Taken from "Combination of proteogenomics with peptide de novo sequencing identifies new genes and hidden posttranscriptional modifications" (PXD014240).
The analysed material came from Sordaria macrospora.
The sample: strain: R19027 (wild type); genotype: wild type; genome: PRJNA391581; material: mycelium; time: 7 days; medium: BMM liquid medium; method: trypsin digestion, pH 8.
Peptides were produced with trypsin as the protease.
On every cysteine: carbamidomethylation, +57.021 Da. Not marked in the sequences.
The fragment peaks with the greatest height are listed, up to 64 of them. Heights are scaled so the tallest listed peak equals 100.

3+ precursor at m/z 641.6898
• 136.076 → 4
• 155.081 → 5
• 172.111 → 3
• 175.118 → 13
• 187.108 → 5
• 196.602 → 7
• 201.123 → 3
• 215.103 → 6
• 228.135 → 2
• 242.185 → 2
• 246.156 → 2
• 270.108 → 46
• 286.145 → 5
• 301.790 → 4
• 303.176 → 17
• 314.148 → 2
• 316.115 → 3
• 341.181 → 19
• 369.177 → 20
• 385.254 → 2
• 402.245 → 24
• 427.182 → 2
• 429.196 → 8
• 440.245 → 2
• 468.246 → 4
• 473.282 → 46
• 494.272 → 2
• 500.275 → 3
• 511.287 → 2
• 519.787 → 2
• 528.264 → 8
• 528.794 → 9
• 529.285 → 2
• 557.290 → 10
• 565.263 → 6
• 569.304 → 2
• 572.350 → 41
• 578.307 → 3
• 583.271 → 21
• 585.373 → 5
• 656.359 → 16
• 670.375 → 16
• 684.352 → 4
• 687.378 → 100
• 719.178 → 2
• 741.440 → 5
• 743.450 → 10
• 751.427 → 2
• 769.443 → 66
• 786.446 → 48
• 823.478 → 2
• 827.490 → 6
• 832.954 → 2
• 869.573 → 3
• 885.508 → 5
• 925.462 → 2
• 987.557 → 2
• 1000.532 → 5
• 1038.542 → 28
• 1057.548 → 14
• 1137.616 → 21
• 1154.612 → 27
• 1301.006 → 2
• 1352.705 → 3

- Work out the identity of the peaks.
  {"y_1 +R": 175.118, "y_2 +A": 246.156, "y_3 +G": 303.176, "y_4 +V": 402.245, "y_5 +A": 473.282, "y_6 +V": 572.350, "y_7 +D": 687.378, "y_8 +V": 786.446, "y_9 +V": 885.508, "y_10 +D": 1000.532, "y_11 +G": 1057.548, "y_11++": 529.285, "y_12 +P": 1154.612, "b_2 +IK": 242.185, "b_5 +AED": 557.290, "b_6 +L": 670.375, "b_7 +V": 769.443, "b_10 +PGD": 1038.542, "b_11 +V": 1137.616, "b_11++": 569.304, "b_7-H2O": 751.427, "internal PG": 155.081, "internal DV-CO": 187.108, "internal DV": 215.103, "internal AVG": 228.135, "internal PGD": 270.108, "internal AED": 316.115, "internal VPGD": 369.177, "internal AEDL": 429.196, "internal PGDVV": 468.246, "internal PGDVVD": 583.271}

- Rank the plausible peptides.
  IKAEDLVPGDVVDVAVGAR
Estimated confidence: secure, 99%

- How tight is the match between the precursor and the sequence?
  Expected m/z 641.6897; deviation +0.1 ppm.

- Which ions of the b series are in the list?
  b2, b5, b6, b7, b10 and b11.

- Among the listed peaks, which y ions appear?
  y1, y2, y3, y4, y5, y6, y7, y8, y9, y10, y11 and y12.

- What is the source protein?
  Calcium-transporting ATPase (SMACR_04583, A0A8S8ZYZ3), residues 137 to 155.